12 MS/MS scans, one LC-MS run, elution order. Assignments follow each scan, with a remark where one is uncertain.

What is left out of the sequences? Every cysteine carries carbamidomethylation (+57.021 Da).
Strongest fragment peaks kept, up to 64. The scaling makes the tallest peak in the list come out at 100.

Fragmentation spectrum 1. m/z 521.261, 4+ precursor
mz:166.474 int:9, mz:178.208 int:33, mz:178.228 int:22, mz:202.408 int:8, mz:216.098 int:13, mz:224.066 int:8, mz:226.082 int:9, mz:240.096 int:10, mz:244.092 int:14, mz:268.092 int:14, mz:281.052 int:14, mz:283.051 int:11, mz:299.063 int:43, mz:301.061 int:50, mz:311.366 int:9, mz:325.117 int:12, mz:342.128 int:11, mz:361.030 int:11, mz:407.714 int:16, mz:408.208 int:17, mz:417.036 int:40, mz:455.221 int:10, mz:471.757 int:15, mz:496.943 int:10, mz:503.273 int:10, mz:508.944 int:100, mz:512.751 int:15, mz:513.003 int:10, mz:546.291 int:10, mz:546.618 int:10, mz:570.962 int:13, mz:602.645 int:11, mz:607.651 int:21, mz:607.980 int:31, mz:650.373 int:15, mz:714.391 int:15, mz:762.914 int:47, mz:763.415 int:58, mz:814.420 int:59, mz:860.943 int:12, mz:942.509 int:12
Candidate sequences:
#1 NEQGEPEDLKKPEGK(+114.04)NR: 0.90
Ion assignments: {"508.944": "y12³⁺", "814.420": "y6", "763.415": "y12²⁺ isotope", "762.914": "y12²⁺", "407.714": "y6²⁺", "714.391": "y11²⁺", "471.757": "y7²⁺", "244.092": "b2", "216.098": "a2", "570.962": "y14³⁺", "942.509": "y7", "342.128": "int(PED)", "226.082": "b2-H2O"}

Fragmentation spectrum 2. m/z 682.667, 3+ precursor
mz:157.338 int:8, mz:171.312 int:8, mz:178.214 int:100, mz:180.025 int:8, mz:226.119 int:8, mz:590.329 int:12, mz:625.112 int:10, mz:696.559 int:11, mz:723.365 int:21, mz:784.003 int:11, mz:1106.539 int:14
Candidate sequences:
#1 ATAQDNPK(+114.04)SATEQSGTGIR: 0.60
Ion assignments: {"723.365": "y13²⁺", "1106.539": "y11", "590.329": "y6", "226.119": "b3-H2O"}

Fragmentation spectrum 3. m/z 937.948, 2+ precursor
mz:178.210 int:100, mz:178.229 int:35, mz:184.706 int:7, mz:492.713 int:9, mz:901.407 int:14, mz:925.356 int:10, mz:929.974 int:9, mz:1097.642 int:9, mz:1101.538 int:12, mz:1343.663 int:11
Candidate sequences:
#1 TGSSAQK(+114.04)SLSEYNNFK: 0.60
Ion assignments: {"901.407": "y7", "1101.538": "y9", "1343.663": "y10"}

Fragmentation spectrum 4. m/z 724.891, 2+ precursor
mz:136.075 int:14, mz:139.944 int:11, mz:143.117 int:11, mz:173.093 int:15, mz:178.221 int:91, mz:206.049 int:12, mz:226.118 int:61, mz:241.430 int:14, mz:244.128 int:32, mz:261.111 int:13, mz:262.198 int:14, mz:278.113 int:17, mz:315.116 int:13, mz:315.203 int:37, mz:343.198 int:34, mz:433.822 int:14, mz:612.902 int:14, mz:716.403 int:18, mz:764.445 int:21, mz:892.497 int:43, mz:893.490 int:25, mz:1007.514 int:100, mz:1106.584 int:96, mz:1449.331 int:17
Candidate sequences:
#1 ATAVVDGAFK(+114.04)EVK: 0.75
#2 ATAVVDGAFKEVK(+114.04): 0.25
Ion assignments under the best match: {"1007.514": "y8", "1106.584": "y9", "226.118": "b3-H2O", "892.497": "y7", "315.203": "a4", "343.198": "b4", "244.128": "b3", "764.445": "y5", "173.093": "b2"}

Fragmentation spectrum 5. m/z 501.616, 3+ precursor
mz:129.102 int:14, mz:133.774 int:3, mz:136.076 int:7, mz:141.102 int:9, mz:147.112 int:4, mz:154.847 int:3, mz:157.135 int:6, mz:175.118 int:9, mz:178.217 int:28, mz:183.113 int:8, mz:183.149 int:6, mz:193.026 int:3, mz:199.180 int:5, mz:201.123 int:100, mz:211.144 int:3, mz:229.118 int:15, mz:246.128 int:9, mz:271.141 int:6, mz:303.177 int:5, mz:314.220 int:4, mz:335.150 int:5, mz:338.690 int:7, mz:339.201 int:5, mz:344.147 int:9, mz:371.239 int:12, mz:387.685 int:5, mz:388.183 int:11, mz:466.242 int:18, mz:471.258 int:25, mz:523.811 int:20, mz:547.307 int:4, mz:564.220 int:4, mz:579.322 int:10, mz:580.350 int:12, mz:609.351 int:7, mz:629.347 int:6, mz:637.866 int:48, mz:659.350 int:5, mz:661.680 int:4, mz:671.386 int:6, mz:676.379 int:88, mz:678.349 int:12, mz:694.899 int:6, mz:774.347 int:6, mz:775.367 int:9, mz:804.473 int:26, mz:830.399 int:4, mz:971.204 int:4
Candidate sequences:
#1 DLDLK(+114.04)KPIYQR: 0.95
Ion assignments: {"201.123": "a2", "676.379": "y5", "637.866": "y9²⁺", "804.473": "y6", "471.258": "int(DLK(+114.04))", "523.811": "y7²⁺", "466.242": "y3", "229.118": "b2", "371.239": "int(K(+114.04)K)", "580.350": "y8²⁺", "579.322": "y4", "175.118": "y1", "344.147": "b3", "136.076": "imm(Y)", "338.690": "y5²⁺", "629.347": "y9-NH3²⁺", "183.149": "int(PI-CO)", "659.350": "y5-NH3", "303.177": "y2", "211.144": "int(PI)"}

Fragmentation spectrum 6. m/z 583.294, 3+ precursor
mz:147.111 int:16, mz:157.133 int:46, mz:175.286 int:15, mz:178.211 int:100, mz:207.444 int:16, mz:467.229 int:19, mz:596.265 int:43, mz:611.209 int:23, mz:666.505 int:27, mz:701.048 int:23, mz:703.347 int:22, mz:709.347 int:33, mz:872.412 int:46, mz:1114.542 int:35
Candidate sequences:
#1 ALASSGFK(+114.04)YLEYER: 0.90
Ion assignments: {"157.133": "a2", "872.412": "y6", "596.265": "y4", "1114.542": "y7", "709.347": "y5", "703.347": "y10²⁺", "467.229": "y3"}

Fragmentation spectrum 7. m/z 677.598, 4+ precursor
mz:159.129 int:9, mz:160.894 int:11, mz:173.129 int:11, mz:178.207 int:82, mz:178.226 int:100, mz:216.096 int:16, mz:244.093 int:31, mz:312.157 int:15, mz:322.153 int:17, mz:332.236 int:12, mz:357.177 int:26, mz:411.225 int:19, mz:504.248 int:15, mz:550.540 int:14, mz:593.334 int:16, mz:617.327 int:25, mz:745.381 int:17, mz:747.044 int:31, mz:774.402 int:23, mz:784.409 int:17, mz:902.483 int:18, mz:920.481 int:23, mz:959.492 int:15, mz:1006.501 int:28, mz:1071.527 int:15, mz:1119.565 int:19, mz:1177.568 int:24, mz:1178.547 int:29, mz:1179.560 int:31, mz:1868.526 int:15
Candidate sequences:
#1 NELLPSHPLELSEK(+114.04)NFQLNQDK: 0.90
Ion assignments: {"244.093": "b2", "1006.501": "y8", "357.177": "b3", "617.327": "y5", "1119.565": "y18²⁺", "322.153": "int(PSH)", "745.381": "y6", "784.409": "y19³⁺", "216.096": "a2", "504.248": "y4"}

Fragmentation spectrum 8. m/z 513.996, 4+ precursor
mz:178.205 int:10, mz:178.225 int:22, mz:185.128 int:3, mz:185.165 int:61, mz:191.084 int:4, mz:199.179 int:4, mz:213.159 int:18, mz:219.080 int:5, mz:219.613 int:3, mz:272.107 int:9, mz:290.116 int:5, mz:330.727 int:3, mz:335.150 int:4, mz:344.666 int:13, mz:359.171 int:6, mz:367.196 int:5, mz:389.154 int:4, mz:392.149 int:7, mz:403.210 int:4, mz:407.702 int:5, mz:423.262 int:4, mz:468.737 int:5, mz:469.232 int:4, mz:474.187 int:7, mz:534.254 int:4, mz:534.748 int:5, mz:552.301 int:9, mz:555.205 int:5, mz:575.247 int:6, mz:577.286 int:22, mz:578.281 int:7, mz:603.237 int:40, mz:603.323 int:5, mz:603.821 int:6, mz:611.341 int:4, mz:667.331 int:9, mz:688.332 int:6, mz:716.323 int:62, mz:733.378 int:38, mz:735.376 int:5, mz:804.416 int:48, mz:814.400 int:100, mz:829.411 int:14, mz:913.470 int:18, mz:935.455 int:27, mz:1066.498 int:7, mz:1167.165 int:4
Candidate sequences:
#1 DSRDELLASMMAGVK(+114.04)CR: 0.99
Ion assignments: {"716.323": "b6", "804.416": "y6", "603.237": "b5", "733.378": "y5", "935.455": "y7", "577.286": "y3", "829.411": "b7", "272.107": "int(ASM-H2O)", "1066.498": "y8", "575.247": "a5", "688.332": "a6", "359.171": "b3", "219.080": "int(SM)", "367.196": "y5²⁺", "290.116": "int(ASM)", "335.150": "y2", "191.084": "int(SM-CO)", "185.128": "int(LA)"}

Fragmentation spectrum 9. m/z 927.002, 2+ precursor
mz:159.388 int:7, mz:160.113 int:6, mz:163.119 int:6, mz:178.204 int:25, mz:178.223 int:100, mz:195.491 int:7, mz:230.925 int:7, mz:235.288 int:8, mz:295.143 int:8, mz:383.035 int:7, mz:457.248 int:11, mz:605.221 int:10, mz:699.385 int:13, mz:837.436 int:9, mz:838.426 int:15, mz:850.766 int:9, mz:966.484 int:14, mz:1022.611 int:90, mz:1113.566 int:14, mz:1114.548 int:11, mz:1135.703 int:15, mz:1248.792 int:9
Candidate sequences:
#1 DVCTELLPLIK(+114.04)PQGR: 0.90
Ion assignments: {"1022.611": "y8", "1135.703": "y9", "699.385": "y5", "457.248": "y4", "605.221": "b5", "1248.792": "y10"}

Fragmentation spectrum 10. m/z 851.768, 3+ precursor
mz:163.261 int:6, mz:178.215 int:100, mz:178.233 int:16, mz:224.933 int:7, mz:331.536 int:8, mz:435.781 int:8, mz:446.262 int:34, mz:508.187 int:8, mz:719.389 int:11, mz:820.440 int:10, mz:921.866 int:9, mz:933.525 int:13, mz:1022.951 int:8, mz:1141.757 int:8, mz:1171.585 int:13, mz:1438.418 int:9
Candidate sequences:
#1 AGSSK(+114.04)VIEDVAFACALTSSVPTTK: 0.60
Ion assignments: {"446.262": "y4", "933.525": "y9", "1171.585": "b11", "719.389": "y7", "820.440": "y8"}

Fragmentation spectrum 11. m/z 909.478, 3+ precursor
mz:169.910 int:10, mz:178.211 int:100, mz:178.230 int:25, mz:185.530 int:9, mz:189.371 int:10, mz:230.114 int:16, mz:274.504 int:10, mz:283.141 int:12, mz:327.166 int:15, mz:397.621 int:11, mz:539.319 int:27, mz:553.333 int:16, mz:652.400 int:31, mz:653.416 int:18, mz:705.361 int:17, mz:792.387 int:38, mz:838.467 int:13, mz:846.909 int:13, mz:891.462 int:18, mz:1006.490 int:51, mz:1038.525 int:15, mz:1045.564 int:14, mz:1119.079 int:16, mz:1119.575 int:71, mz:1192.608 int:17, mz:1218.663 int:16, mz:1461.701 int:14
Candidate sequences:
#1 VPTQIIWGK(+114.04)QDQVLDVSGADMLAK: 0.90
Ion assignments: {"1119.575": "y11", "1006.490": "y10", "792.387": "y8", "652.400": "b6", "539.319": "b5", "891.462": "y9", "705.361": "y7", "1218.663": "y12", "553.333": "int(PTQII)", "230.114": "int(TQ)", "327.166": "int(PTQ)", "1461.701": "y14", "838.467": "b7"}

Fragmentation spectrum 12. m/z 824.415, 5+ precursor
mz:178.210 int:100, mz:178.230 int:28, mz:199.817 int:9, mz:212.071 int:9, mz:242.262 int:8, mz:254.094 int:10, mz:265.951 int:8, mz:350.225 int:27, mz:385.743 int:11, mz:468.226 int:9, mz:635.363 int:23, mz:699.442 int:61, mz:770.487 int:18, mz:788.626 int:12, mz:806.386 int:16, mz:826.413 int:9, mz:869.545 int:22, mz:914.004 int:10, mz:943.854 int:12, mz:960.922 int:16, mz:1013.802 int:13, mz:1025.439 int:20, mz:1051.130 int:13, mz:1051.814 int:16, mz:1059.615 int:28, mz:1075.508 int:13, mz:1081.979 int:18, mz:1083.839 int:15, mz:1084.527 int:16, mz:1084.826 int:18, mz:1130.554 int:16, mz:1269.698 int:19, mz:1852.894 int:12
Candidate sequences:
#1 DIDFLKEEEHDCFLEEIMTK(+114.04)REDLVVAPAGITLK: 0.60
Ion assignments: {"699.442": "y7", "350.225": "y7²⁺", "869.545": "y9", "1025.439": "b16²⁺", "1081.979": "b17²⁺", "770.487": "y8", "960.922": "b15²⁺", "1083.839": "b25³⁺", "385.743": "y8²⁺"}

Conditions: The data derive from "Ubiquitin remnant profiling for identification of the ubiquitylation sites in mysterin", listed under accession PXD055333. Derived from Homo sapiens. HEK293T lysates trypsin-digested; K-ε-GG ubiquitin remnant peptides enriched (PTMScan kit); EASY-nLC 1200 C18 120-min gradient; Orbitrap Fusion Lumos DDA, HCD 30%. Recorded for this sample: strain: HEK293T; material: cells; genotype: mysterin RZ finger mutant (H4509A) overexpression; extract: K-ε-GG ubiquitin remnant peptide enrichment. Digestion of the proteins employed trypsin. The spectra come from Orbitrap Fusion Lumos, and fragmentation was by HCD.